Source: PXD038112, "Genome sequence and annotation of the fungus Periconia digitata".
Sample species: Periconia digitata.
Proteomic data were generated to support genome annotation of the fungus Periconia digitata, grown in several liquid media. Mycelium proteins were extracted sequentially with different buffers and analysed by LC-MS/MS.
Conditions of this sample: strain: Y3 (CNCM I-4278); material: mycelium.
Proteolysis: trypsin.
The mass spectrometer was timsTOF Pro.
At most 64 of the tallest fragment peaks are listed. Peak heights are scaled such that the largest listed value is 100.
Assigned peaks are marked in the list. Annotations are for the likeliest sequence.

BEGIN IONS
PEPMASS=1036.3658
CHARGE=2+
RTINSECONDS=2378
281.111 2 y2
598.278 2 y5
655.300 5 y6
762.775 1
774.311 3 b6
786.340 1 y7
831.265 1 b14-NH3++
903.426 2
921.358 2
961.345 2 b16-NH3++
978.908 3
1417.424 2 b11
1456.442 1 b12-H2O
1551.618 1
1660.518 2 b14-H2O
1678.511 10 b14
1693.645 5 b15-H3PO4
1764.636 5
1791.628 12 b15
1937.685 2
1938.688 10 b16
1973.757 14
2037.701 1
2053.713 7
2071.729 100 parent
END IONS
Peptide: EEEKEES[Phospho]DDDMGFGLFD (prob. 85%); alternatively another sequence or form (prob. 15%)
Elemental formula: C83H119N18O40PS
Error: -5.7 ppm
Cleavages seen: 7 of 16
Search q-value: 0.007
Precursor neutral mass: 2070.717 Da
Order not fixed by the main ion series: E1-E6, S7-D10, F13-G14